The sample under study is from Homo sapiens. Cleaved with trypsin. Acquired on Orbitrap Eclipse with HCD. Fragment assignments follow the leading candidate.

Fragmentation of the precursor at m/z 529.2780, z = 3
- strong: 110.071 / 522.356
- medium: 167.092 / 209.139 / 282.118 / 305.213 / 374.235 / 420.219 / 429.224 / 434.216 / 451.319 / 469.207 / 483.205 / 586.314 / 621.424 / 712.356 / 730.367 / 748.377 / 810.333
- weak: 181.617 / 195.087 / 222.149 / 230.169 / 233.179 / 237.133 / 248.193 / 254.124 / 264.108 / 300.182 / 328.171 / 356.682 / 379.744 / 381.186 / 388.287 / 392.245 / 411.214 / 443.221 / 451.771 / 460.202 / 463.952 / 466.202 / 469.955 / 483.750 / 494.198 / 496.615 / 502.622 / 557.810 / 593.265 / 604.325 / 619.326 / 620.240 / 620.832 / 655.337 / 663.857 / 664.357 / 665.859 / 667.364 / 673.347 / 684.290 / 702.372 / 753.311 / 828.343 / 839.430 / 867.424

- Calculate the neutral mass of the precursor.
  1584.812 Da, i.e. (m/z − 1.00728) × 3.

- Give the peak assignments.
  522.36 → y2+
110.07 → immonium H
730.37 → b5-H3PO4+
621.42 → y3+
451.32 → y1+
586.31 → b3-H3PO4+
434.22 → b6-H3PO4++
483.21 → b6++
810.33 → b5-H2O+
167.09 → internal GH-CO
282.12 → internal SGH
305.21 → intact tag
209.14 → internal HV-CO
673.35 → b4-H3PO4+
684.29 → b3+
379.74 → y4++
237.13 → internal HV
494.20 → internal PDSGH
557.81 → y8++
828.34 → b5+
867.42 → b6-H3PO4+
195.09 → internal GH
451.77 → y6++
753.31 → b4-H2O+
496.62 → parent-H3PO4+++
264.11 → internal SGH-H2O
381.19 → internal SGHV
483.75 → b7-H3PO4++
593.27 → internal PDSGHV

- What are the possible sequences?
  (tmtpro)-S(ph)PDSGHVAK(tmtpro) - 0.99

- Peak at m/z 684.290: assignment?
  The peak at m/z 684.290 is the ion b3+, which here means the first 3 residues (SPD), charge 1+.

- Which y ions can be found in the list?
  y1, y2, y3, y4, y6 and y8.

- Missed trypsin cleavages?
  None present.

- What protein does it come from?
  Axin-1 (AXIN1, O15169), residues 493 to 501.